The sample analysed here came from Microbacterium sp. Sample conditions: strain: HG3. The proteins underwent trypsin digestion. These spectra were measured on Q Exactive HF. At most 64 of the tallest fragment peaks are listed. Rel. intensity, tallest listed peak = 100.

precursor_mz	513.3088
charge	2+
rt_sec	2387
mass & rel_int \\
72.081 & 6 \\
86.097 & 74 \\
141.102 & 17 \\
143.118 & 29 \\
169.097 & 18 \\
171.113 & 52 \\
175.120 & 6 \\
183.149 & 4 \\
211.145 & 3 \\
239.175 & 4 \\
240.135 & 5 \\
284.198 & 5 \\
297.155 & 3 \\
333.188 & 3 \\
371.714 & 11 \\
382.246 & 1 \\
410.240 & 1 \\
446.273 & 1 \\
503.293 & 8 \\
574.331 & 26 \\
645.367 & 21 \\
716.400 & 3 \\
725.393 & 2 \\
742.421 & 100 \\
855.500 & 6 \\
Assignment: AVIPAAGLGTR [very high]
PTMs: none; Elemental formula: C45H80N14O13; Precursor mass error: +0.1 ppm; Share of listed intensity explained: 98%; Bonds covered: 8 of 10; Neutral mass: 1024.603 Da; Order taken from the database: A1-V2, G9-T10
Explained peaks:
- 175.120: y1
- 333.188: y3
- 446.273: y4
- 503.293: y5
- 574.331: y6
- 645.367: y7
- 742.421: y8
- 371.714: y8++
- 855.500: y9
- 171.113: b2
- 284.198: b3
- 725.393: y8-NH3
- 143.118: a2
- 141.102: int(PA-CO)
- 169.097: int(PA)
- 183.149: int(IP-CO)
- 211.145: int(IP)
- 240.135: int(PAA)
- 297.155: int(PAAG)
- 410.240: int(PAAGL)
- 72.081: imm. V
- 86.097: imm. L/I